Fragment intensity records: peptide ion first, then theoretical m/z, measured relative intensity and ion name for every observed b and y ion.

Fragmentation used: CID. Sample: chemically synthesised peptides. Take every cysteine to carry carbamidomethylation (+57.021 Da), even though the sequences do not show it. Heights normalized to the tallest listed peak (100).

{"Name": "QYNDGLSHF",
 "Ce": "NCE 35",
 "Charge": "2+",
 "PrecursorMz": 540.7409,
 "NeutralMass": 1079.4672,
 "mz": [166.086,252.134,292.129,303.145,338.158,390.177,395.180,406.172,458.201,503.261,521.199,560.283,578.221,675.310,691.305,778.337,789.353,915.396,952.416],
 "intensity": [21,2,6,18,5,100,14,5,98,31,18,59,3,27,3,1,25,13,4],
 "ann": ["y1","y4++","b2","y2","y6++","y3","y7++","b3","b8++","y4","b4","y5","b5","y6","b6","b7","y7","b8","y8"]}

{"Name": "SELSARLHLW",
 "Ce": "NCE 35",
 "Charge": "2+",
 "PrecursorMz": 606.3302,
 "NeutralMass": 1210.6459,
 "mz": [205.097,217.082,318.181,330.166,379.214,398.235,417.198,441.751,447.743,455.240,488.235,498.293,504.285,562.814,568.324,644.336,724.425,757.420,795.462,882.494,894.479,995.578,1007.563],
 "intensity": [12,7,26,3,1,1,2,4,74,9,1,35,100,4,5,9,6,16,8,18,56,9,10],
 "ann": ["y1","b2","y2","b3","b7++","y6++","b4","y7++","b8++","y3","b5","y8++","b9++","y9++","y4","b6","y5","b7","y6","y7","b8","y8","b9"]}

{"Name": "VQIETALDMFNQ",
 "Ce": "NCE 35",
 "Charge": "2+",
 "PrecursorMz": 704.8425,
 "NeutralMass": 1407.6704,
 "mz": [228.134,261.119,341.218,408.188,470.261,539.228,571.309,642.346,654.255,755.430,767.339,838.376,870.457,939.424,1001.497,1068.467,1148.566,1181.551,1262.609],
 "intensity": [4,8,5,15,7,23,10,17,100,55,19,12,22,14,20,6,22,1,13],
 "ann": ["b2","y2","b3","y3","b4","y4","b5","b6","y5","b7","y6","y7","b8","y8","b9","y9","b10","y10","b11"]}

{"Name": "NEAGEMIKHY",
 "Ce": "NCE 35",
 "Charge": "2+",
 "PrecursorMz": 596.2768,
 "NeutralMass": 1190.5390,
 "mz": [182.081,244.093,315.130,319.140,346.183,372.151,410.705,437.210,439.215,447.235,474.734,501.194,505.740,539.255,560.319,632.234,691.360,745.319,820.402,873.413,877.424,948.461,1010.472,1077.503],
 "intensity": [5,45,31,46,1,5,2,2,3,28,100,9,35,19,17,6,35,16,14,6,77,85,5,1],
 "ann": ["y1","b2","b3","y2","y5++","b4","y6++","b8++","y7++","y3","y8++","b5","b9++","y9++","y4","b6","y5","b7","y6","b8","y7","y8","b9","y9"]}

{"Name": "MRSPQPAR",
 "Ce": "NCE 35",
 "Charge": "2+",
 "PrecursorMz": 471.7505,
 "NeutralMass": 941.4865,
 "mz": [175.119,236.137,246.156,288.149,328.180,343.209,349.176,375.181,384.695,406.230,471.267,472.234,568.320,600.292,655.352,697.345,768.382,811.453],
 "intensity": [83,2,7,44,80,14,9,14,18,34,1,1,23,11,63,13,100,1],
 "ann": ["y1","y4++","y2","b2","y6++","y3","b6++","b3","b7++","y7++","y4","b4","y5","b5","y6","b6","b7","y7"]}

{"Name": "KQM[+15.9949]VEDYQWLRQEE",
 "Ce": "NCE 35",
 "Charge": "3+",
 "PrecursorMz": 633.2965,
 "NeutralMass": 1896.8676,
 "mz": [252.136,257.161,277.103,281.135,337.677,374.171,404.196,405.162,430.717,455.702,494.746,503.265,519.732,561.263,576.278,612.771,633.791,669.313,674.347,747.334,747.364,747.847,811.393,821.364,860.426,875.914,885.394,910.398,988.485,1038.456,1151.548,1224.535,1266.575,1395.618],
 "intensity": [1,1,10,1,3,3,3,10,16,9,10,13,23,46,12,56,1,51,34,59,59,59,59,2,29,100,8,7,12,15,1,1,1,1],
 "ann": ["b4++","b2","y2","y4++","y5++","b6++","b3","y3","y6++","b7++","y7++","b4","b8++","y4","y8++","b9++","y9++","b10++","y5","b6","b11++","y11++","b12++","y12++","y6","b13++","y13++","b7","y7","b8","y8","b9","y9","y10"]}

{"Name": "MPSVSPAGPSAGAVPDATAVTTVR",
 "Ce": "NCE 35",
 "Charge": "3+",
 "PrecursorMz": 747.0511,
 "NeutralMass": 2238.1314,
 "mz": [229.101,274.187,288.179,316.133,374.222,375.235,409.740,415.201,467.254,476.283,502.233,515.780,565.314,575.351,599.286,629.344,646.388,664.862,670.323,708.378,727.344,747.436,756.904,785.415,818.473,820.934,824.397,869.460,911.429,912.976,933.500,962.510,982.466,1006.026,1030.553,1039.488,1054.553,1110.525,1129.621,1200.658,1209.593,1257.680,1328.717,1415.749,1421.673,1664.795],
 "intensity": [1,2,2,1,1,6,1,2,1,11,7,76,8,9,3,5,10,3,7,8,6,1,1,3,4,1,18,3,4,2,9,2,5,4,100,5,1,32,2,1,38,1,1,1,1,1],
 "ann": ["b2","y2","y5++","b3","y7++","y3","y8++","b4","y9++","y4","b5","y10++","y11++","y5","b6","y13++","y6","y14++","b7","y15++","b8","y7","y16++","y17++","y8","y18++","b9","y19++","b10","y20++","y9","y21++","b11","y22++","y10","b12","y23++","b13","y11","y12","b14","y13","y14","y15","b16","b19"]}

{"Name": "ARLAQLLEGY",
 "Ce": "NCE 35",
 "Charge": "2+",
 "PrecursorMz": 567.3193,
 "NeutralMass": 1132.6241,
 "mz": [182.081,228.146,239.103,327.208,341.230,368.145,383.750,412.267,448.272,476.782,481.229,531.801,540.325,594.313,653.409,722.372,766.493,793.409,895.536,906.493,952.557,1062.594],
 "intensity": [34,3,55,2,2,32,8,15,18,76,31,1,34,22,39,7,100,3,100,4,38,1],
 "ann": ["y1","b2","y2","b6++","b3","y3","b7++","b4","b8++","b9++","y4","y9++","b5","y5","b6","y6","b7","y7","b8","y8","b9","y9"]}

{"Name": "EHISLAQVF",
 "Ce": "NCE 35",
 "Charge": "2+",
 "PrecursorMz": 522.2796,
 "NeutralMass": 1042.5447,
 "mz": [166.086,265.155,267.109,326.177,380.193,390.206,393.213,439.740,457.758,464.250,467.225,577.334,580.309,651.346,664.366,777.451,779.405,878.473,914.509],
 "intensity": [18,16,1,1,1,10,5,100,1,5,1,1,5,8,1,1,38,41,1],
 "ann": ["y1","y2","b2","b6++","b3","b7++","y3","b8++","y8++","y4","b4","y5","b5","b6","y6","y7","b7","b8","y8"]}

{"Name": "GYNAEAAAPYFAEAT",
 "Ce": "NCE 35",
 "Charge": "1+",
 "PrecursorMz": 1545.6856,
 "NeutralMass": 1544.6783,
 "mz": [535.215,538.251,606.252,677.289,701.314,748.326,798.367,845.379,869.404,940.441,1008.442,1011.478,1140.521,1155.510,1211.558,1226.548,1325.601,1355.590,1426.627],
 "intensity": [1,1,1,3,1,11,100,1,29,7,10,6,3,28,2,27,3,39,62],
 "ann": ["b5","y5","b6","b7","y6","b8","y7","b9","y8","y9","b10","y10","y11","b11","y12","b12","y13","b13","b14"]}